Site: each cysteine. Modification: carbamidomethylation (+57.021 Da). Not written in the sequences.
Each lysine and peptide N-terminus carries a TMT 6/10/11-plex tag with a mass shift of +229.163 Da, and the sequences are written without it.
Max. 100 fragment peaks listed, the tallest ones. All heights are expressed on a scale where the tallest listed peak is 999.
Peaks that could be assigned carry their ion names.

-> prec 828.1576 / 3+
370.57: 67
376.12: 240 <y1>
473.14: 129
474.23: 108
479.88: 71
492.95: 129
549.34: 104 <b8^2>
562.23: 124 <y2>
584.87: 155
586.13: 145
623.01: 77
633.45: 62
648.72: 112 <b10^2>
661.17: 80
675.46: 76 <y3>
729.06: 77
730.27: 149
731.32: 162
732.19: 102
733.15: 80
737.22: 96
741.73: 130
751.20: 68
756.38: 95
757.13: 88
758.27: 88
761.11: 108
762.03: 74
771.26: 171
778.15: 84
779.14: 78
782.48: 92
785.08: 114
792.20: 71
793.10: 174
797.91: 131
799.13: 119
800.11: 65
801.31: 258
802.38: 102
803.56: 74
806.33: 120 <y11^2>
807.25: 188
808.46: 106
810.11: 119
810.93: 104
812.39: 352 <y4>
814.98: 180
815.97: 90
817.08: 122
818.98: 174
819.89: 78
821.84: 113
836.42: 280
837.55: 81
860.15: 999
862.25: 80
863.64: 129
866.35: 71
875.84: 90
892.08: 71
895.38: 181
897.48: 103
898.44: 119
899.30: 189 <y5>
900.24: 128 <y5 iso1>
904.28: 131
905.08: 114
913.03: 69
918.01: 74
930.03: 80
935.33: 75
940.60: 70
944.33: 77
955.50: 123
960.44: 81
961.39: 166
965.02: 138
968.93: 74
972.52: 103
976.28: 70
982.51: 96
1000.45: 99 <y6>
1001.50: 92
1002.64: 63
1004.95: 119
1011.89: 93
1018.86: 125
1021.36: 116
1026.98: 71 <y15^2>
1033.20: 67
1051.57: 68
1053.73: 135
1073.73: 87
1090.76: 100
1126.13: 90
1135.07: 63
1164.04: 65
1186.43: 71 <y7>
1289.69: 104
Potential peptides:
1. LSSQLILLQAWTSHLWK - 0.99
Mods: only the fixed ones | Formula: C112[13C]8H190N26[15N]2O28 | Theoretical neutral mass: 2481.4513 Da | Backbone bonds with an ion: 10 of 16 | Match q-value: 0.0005 | Protein's organism: Mus musculus | Order taken from the database: L1-S2, S3-I6, Q9-A10

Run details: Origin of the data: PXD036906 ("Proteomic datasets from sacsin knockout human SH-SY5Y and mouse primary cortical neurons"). The sample was sourced from Mus musculus. Proteins were subjected to digestion with trypsin. Fragmentation method: CID. Fragment masses are of low resolution, good to about 0.5 m/z.